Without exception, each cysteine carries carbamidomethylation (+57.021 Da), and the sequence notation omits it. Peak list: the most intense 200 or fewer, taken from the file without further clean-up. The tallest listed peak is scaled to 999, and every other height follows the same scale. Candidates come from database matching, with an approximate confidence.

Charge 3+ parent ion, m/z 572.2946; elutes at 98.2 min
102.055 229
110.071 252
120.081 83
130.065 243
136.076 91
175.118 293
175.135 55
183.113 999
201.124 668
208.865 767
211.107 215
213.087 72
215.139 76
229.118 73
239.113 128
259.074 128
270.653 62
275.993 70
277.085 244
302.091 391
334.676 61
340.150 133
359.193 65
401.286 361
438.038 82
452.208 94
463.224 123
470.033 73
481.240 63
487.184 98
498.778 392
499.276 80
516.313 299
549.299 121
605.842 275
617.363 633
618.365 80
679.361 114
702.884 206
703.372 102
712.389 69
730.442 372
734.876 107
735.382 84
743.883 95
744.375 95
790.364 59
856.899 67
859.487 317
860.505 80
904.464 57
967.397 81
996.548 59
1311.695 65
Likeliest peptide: EVEM[Oxidation]LTHEITDLLR (confidence 99%)
Modifications: oxidation on M4; Chemical formula: C73H123N19O26S; Matched intensity: 59%; Bonds covered: 11 of 13
Marked peaks: 175.118 (y1); 401.286 (y3); 516.313 (y4); 617.363 (y5); 730.442 (y6); 859.487 (y7); 996.548 (y8); 498.778 (y8^2); 549.299 (y9^2); 605.842 (y10^2); 679.361 (y11^2); 743.883 (y12^2); 229.118 (b2); 734.876 (y12-18^2); 211.107 (b2-18); 340.150 (b3-18); 487.184 (b4-18); 102.055 (a1); 201.124 (a2); 215.139 (int. LT); 239.113 (int. TH); 259.074 (int. EM[Oxidation]-18); 277.085 (int. EM[Oxidation]); 481.240 (int. LTHE); 110.071 (imm H); 499.276 (y8^2 iso1); 618.365 (y5 iso1); 735.382 (y12-18^2 iso1)

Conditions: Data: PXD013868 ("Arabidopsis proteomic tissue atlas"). Source species: Arabidopsis thaliana. The peptides result from digestion with trypsin. Acquisition: HCD on Q Exactive HF.